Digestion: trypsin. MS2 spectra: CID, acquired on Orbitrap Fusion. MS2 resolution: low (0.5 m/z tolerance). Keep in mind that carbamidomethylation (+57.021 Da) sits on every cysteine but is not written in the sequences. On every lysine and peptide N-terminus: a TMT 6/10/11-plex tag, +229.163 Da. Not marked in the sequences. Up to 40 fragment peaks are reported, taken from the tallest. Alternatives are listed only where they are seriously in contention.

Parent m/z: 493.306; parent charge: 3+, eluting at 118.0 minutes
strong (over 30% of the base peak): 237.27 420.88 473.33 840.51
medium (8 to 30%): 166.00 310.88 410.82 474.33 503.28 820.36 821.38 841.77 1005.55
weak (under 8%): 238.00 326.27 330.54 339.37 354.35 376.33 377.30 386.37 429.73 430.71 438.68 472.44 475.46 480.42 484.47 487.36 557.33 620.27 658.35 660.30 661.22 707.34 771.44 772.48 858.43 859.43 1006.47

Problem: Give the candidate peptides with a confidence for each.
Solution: IVDTLSFPK
Probability correct: 0.99

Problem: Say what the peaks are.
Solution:
- y2 2+, 237.27
- y3 2+, 310.88
- y4 2+, 354.35
- y1, 376.33
- b5 2+, 386.37
- y5 2+, 410.82
- b6-H2O 2+, 420.88
- b6 2+, 429.73
- y2, 473.33
- y2 isotope, 474.33
- b7 2+, 503.28
- b3, 557.33
- y3, 620.27
- b4, 658.35
- y4, 707.34
- b5, 771.44
- b5 isotope, 772.48
- y5, 820.36
- y5 isotope, 821.38
- b6-H2O, 840.51
- b6, 858.43
- b6 isotope, 859.43
- b7, 1005.55
- b7 isotope, 1006.47

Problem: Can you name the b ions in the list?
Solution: b3, b4, b5, b6 and b7.

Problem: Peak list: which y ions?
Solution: y1, y2, y3, y4 and y5.

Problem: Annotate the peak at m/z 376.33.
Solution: The peak at m/z 376.33 belongs to y1, i.e. the last residue (K), charge 1+.

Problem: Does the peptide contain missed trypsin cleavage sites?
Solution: Count: 0.